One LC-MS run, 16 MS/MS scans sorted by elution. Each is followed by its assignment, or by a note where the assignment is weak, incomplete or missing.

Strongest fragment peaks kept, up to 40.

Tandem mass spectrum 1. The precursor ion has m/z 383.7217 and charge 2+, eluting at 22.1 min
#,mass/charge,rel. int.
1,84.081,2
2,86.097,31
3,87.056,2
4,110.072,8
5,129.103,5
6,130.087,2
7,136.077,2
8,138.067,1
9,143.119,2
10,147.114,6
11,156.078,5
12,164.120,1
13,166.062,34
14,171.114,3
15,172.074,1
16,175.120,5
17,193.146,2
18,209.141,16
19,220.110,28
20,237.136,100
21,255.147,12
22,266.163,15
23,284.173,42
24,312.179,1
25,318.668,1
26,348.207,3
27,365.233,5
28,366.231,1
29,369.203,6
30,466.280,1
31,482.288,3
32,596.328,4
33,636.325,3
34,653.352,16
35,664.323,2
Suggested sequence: IGNLGHR (strong)
PTMs: none; Monoisotopic mass: 765.4246 Da; Peptide ends: one end was not made by the enzyme; Order taken from the database: none
Matched peaks:
86.097,immonium L/I
87.056,immonium N
110.072,immonium H
143.119,a2
171.114,b2
175.120,y1
312.179,y2
318.668,y6-NH3++
369.203,y3
482.288,y4
596.328,y5
636.325,y6-NH3
653.352,y6

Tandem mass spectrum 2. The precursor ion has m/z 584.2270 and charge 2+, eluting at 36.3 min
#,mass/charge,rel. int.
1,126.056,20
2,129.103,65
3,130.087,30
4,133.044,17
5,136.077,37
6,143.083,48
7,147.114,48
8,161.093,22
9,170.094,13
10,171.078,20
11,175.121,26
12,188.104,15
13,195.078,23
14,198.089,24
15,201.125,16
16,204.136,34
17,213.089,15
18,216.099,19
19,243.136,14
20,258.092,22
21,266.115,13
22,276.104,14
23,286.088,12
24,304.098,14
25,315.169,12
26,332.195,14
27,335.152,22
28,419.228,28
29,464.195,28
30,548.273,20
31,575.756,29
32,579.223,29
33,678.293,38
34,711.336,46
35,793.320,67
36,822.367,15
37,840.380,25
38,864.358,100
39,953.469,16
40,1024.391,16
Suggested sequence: [+42.0106]-TC[+57.0215]ADVDEC[+57.0215]R (strong)
PTMs: acetylation on the N-terminus, carbamidomethylation on C2 and carbamidomethylation on C8; Monoisotopic mass: 1166.4332 Da; Order taken from the database: none
Matched peaks:
133.044,immonium C(cam)
175.121,y1
276.104,a2
286.088,b2-H2O
304.098,b2
335.152,y2
464.195,y3
579.223,y4
678.293,y5
793.320,y6
864.358,y7
1024.391,y8

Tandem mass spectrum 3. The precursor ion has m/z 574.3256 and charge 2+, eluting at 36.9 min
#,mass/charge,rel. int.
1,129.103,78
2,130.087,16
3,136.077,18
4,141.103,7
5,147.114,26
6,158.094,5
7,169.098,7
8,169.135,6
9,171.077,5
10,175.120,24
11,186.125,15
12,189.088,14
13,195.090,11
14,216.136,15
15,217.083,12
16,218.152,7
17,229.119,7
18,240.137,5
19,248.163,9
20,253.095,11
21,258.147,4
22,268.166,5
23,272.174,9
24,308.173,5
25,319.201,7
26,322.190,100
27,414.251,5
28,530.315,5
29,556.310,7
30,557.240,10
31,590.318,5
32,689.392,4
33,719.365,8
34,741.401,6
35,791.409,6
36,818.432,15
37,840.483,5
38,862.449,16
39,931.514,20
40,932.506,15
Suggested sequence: SKLEQEIATK picked at isotope +1 (very strong)
PTMs: none; Monoisotopic mass: 1145.6292 Da; Order taken from the database: Q5-I7
Matched peaks:
129.103,y1-H2O
130.087,y1-NH3
147.114,y1
216.136,b2
248.163,y2
319.201,y3
530.315,y9++
689.392,y6
818.432,y7
931.514,y8

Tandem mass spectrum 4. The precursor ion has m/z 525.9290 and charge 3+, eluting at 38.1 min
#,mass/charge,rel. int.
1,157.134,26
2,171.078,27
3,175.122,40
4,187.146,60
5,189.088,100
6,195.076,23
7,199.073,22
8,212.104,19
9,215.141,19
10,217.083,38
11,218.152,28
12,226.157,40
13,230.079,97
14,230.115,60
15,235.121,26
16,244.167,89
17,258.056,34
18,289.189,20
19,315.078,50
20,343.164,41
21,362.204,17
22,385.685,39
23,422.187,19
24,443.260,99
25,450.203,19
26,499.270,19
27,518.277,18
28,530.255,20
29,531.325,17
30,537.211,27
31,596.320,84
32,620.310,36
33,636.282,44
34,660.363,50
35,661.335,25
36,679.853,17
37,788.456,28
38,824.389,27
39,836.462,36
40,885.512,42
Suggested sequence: DTTQEDPKEIEAAK picked at isotope +1 (strong)
PTMs: none; Monoisotopic mass: 1573.7471 Da; Order taken from the database: D1-T2, T3-D6, I10-E11, A13-K14
Matched peaks:
189.088,a2
199.073,b2-H2O
217.083,b2
218.152,y2
289.189,y3
443.260,y8++
531.325,y5
620.310,y11-H2O++
660.363,y6
679.853,y12++
788.456,y7
885.512,y8

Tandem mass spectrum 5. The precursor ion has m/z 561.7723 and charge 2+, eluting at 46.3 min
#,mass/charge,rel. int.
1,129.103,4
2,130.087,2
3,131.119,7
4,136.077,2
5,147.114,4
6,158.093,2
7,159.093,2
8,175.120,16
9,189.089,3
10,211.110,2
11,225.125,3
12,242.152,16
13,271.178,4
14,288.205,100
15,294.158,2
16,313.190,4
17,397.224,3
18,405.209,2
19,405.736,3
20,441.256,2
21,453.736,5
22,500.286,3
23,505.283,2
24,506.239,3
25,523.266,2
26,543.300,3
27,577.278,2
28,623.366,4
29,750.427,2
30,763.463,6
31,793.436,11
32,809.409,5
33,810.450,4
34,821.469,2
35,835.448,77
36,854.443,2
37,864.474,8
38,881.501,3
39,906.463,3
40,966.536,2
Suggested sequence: SEPPSYDLSK (moderate)
Matched peaks:
129.103,y1-H2O
130.087,y1-NH3
136.077,immonium Y
147.114,y1
189.089,a2
405.209,y7++
453.736,y8++
809.409,y7
906.463,y8

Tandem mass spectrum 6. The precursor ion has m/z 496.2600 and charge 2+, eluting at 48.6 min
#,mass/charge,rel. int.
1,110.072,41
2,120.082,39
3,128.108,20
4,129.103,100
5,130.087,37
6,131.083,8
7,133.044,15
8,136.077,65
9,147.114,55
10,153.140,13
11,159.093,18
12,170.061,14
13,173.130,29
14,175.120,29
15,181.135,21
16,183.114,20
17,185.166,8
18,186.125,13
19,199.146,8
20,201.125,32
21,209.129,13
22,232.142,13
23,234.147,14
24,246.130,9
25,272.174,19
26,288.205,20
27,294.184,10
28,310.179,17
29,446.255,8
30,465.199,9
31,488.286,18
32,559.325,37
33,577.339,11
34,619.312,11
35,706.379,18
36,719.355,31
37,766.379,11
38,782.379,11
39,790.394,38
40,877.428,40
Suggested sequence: LSAC[+57.0215]AAELR picked at isotope +1 (very strong)
PTMs: carbamidomethylation on C4; Monoisotopic mass: 989.4964 Da; From protein: ADP-ribosylation factor-like protein 2 (A0A8R2AHB3); Order taken from the database: A6-E7
Matched peaks:
133.044,immonium C(cam)
173.130,a2
175.120,y1
183.114,b2-H2O
201.125,b2
288.205,y2
488.286,y4
559.325,y5
719.355,y6
790.394,y7
877.428,y8

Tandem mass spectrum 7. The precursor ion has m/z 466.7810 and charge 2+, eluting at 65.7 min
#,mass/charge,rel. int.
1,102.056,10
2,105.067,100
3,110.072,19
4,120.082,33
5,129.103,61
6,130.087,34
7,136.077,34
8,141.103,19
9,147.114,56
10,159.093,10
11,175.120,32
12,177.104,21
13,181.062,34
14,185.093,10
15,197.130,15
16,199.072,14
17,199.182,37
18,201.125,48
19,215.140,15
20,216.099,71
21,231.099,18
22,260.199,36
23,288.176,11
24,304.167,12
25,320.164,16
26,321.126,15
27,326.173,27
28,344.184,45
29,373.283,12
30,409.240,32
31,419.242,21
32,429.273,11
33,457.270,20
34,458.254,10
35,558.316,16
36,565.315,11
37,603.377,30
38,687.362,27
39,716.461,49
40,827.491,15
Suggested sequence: SQLTEIIK picked at isotope +1 (very strong)
PTMs: none; Monoisotopic mass: 930.5386 Da; From protein: Glutaredoxin domain-containing protein (A0A8R2GBD8); Order taken from the database: S1-Q2, T4-E5
Matched peaks:
102.056,immonium E
129.103,y1-H2O
130.087,y1-NH3
147.114,y1
199.072,b2-NH3
216.099,b2
260.199,y2
326.173,int(LTE-H2O)
344.184,int(LTE)
373.283,y3
457.270,p-H2O++
603.377,y5
716.461,y6
827.491,y7-NH3

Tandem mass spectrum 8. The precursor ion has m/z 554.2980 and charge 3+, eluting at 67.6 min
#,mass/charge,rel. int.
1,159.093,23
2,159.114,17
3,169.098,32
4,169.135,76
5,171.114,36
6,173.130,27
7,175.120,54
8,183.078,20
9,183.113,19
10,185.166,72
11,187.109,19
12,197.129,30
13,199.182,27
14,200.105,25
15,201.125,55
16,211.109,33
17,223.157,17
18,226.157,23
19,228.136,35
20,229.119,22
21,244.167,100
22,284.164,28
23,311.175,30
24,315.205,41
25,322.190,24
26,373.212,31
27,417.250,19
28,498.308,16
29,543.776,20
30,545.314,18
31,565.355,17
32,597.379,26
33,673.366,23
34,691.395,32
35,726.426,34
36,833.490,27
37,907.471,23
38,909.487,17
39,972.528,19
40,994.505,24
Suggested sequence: GIGLSNFNK[+57.0215]QQLER (moderate)
Matched peaks:
171.114,b2
175.120,y1
228.136,b3
417.250,y3
545.314,y4
673.366,y5
972.528,y7

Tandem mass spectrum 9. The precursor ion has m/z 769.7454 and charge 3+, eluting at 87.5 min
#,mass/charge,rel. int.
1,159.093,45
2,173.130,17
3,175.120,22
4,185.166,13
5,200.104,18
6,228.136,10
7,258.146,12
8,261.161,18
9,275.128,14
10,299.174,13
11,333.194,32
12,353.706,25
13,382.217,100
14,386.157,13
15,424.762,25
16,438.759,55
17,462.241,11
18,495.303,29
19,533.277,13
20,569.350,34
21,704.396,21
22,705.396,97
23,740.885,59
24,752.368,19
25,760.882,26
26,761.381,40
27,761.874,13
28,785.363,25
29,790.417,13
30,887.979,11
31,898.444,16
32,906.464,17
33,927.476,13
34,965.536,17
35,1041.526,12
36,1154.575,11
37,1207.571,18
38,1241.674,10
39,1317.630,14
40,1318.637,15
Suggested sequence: RLLADHGLLYQQLHDAWEK picked at isotope +1 (very strong)
PTMs: none; Monoisotopic mass: 2305.1967 Da; From protein: Exuperantia (692812, Q2F6A0); Order taken from the database: R1-D5, H14-D15, W17-K19
Matched peaks:
159.093,immonium W
258.146,y2-H2O
353.706,b6++
382.217,b7++
438.759,b8++
462.241,y3
495.303,b9++
533.277,y4
569.350,b5
785.363,y6
898.444,y7
1154.575,y9
1317.630,y10
1318.637,y10 13C

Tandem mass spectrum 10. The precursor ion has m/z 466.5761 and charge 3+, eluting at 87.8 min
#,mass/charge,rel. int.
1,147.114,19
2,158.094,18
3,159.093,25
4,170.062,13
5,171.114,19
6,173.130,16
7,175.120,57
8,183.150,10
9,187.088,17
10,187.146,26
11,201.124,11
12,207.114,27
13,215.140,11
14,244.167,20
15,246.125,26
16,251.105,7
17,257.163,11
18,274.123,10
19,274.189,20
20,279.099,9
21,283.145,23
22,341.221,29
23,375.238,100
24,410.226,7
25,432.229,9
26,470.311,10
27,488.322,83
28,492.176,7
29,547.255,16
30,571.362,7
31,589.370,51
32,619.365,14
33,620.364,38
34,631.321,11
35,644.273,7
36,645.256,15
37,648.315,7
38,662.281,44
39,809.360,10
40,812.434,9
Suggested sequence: [+42.0106]-KFNDDFTLTVR (strong)
PTMs: acetylation on the N-terminus; Monoisotopic mass: 1396.6987 Da; From protein: Apolipophorin protein (I, G1UIS8); Order taken from the database: F2-N3
Matched peaks:
158.094,y1-NH3
171.114,b1
173.130,int(TV-CO)
175.120,y1
187.146,int(TL-CO)
201.124,int(TV)
215.140,int(TL)
257.163,y2-NH3
274.189,y2
375.238,y3
432.229,b3
470.311,y4-H2O
488.322,y4
492.176,int(FNDD)
547.255,b4
571.362,y5-H2O
589.370,y5
644.273,b5-H2O
645.256,b5-NH3
662.281,b5

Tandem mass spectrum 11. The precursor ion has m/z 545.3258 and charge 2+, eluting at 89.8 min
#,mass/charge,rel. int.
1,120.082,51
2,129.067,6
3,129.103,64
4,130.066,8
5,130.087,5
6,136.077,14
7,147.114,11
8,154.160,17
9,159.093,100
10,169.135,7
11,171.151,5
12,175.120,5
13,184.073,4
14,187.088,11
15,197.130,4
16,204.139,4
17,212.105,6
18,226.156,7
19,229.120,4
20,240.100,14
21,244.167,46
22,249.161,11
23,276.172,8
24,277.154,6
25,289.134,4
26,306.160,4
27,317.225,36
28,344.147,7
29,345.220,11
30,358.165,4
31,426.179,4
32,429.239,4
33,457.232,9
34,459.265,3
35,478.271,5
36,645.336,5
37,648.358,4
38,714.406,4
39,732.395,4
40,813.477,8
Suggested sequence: FKVEDLIPK picked at isotope +1 (very strong)
PTMs: none; Monoisotopic mass: 1087.6277 Da; From protein: Hemolin (A0A8R2M820); Order taken from the database: F1-K2, E4-L6
Matched peaks:
120.082,immonium F
129.103,y1-H2O
130.087,y1-NH3
147.114,y1
226.156,y2-H2O
244.167,y2
276.172,b2
344.147,int(VED)
358.165,int(EDL)
457.232,int(VEDL)
714.406,y6
732.395,b6
813.477,y7

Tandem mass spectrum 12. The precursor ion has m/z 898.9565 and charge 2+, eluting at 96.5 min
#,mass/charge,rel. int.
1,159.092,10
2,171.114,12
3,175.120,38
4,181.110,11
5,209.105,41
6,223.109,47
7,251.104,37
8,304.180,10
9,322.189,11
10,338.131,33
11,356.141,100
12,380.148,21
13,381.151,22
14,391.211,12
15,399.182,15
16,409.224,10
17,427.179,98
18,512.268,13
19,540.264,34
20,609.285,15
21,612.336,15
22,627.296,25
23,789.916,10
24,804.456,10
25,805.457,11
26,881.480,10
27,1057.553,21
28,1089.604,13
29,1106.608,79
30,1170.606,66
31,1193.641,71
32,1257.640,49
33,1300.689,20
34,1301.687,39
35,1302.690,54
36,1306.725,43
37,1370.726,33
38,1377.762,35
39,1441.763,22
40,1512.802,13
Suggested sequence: SMHALSPIVYM[+15.9949]NYVR (moderate); else SMHALSP[+15.9949]IVYMNYVR (very weak)
The doubt is over which residue is modified.
From protein: Egg-specific protein (693022, Q17219)
Matched peaks, taking the likeliest candidate:
175.120,y1
181.110,int(HA-CO)
209.105,int(HA)
322.189,int(HAL)
338.131,b3-H2O
356.141,b3
399.182,a4
409.224,int(HALS)
427.179,b4
512.268,a5
540.264,b5
609.285,b6-H2O
627.296,b6
789.916,y13++
1106.608,y9-CH4SO
1170.606,y9
1193.641,y10-CH4SO
1257.640,y10
1306.725,y11-CH4SO
1370.726,y11
1377.762,y12-CH4SO
1441.763,y12

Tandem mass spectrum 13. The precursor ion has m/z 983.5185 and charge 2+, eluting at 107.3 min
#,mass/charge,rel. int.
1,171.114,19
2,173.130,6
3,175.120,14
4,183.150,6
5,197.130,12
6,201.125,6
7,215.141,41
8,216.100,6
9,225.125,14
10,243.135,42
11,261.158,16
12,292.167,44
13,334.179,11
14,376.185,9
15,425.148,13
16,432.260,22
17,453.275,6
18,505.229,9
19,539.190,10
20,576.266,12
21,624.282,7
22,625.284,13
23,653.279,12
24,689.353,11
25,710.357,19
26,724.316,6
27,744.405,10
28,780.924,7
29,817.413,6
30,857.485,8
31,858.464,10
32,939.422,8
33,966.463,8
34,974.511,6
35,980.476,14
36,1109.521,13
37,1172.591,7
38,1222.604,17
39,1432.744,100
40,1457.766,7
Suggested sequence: [+42.0106]-SIYKPILEYQLAEDGGK (strong)
PTMs: acetylation on the N-terminus; Monoisotopic mass: 1965.0095 Da; Order taken from the database: S1-I2, P5-I6, G15-K17
Matched peaks:
215.141,a2
225.125,b2-H2O
243.135,b2
261.158,y3
292.167,int(YK)
376.185,y4
453.275,int(PILE)
505.229,y5
576.266,y6
689.353,y7
780.924,y14++
817.413,y8
974.511,p-H2O++
980.476,y9
1109.521,y10
1222.604,y11
1432.744,y13

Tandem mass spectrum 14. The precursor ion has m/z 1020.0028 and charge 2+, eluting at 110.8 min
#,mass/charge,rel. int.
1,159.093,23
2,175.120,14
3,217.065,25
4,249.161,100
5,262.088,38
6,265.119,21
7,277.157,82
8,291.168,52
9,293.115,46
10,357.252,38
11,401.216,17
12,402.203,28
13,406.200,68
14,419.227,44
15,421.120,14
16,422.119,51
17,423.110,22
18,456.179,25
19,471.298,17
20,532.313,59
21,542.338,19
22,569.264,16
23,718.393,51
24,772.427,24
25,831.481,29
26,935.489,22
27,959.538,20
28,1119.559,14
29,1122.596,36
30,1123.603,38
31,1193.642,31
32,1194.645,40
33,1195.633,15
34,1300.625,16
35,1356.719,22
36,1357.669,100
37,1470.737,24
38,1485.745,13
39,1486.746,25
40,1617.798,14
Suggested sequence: LYEYLGYW[+15.9949]YTEANPLK (moderate)
Matched peaks:
159.093,immonium W
249.161,a2
265.119,int(YT)
277.157,b2
293.115,int(YE)
357.252,y3
406.200,b3
456.179,int(YEY)
471.298,y4
542.338,y5
569.264,b4
772.427,y7
935.489,y8
1119.559,y9-H2O
1300.625,y10
1470.737,y12

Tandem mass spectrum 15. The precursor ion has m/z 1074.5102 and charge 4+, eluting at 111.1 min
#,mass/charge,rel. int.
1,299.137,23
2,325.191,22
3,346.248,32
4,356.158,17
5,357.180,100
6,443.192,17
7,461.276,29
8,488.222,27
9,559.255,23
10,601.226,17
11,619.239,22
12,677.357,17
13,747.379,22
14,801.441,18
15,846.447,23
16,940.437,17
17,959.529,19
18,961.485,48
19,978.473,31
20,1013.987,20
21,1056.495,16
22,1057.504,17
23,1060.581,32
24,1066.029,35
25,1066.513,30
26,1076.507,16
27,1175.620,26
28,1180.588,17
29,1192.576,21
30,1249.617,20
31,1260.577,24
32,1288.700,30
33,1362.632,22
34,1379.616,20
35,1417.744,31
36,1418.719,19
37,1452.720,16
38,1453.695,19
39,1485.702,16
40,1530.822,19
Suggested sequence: NIEMASGPNSPVQTEQDIEDIFGDSLKTW[+15.9949]DHFTDDAKK (weak)
Matched peaks:
299.137,int(PNS)
325.191,int(PVQ)
346.248,y3
356.158,int(SGPN)
357.180,b3
461.276,y4
488.222,b4
559.255,b5
677.357,y6
961.485,y8
1013.987,y17++
1066.513,y27+++
1076.507,y9
1192.576,y20++
1260.577,y10-H2O
1379.616,y11
1485.702,y25++

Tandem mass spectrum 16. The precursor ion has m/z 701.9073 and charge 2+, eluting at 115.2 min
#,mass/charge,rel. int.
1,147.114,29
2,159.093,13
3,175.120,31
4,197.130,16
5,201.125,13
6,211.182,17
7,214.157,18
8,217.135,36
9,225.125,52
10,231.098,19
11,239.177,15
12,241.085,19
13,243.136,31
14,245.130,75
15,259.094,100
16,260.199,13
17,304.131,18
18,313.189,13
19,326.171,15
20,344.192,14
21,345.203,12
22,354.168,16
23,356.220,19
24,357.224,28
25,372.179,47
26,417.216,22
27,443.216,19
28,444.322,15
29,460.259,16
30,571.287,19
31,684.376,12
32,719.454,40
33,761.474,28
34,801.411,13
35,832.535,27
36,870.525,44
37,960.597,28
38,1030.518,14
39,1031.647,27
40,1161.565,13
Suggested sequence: [+42.0106]-TDLAQIFQALLK (strong)
PTMs: acetylation on the N-terminus; Monoisotopic mass: 1401.7868 Da; Order taken from the database: T1-D2, F7-Q8, A9-L10
Matched peaks:
147.114,y1
231.098,a2
241.085,b2-H2O
259.094,b2
260.199,y2
313.189,int(LAQ)
354.168,b3-H2O
372.179,b3
443.216,b4
444.322,y4
460.259,int(AQIF)
719.454,y6
832.535,y7
960.597,y8

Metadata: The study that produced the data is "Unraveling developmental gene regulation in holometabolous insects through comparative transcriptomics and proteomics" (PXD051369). Sample origin: Bombyx mori. The sample: material: whole animal; time: egg, freshly laid (white); stage: egg. Digestion enzyme: trypsin. These are HCD spectra acquired on Orbitrap Exploris 480.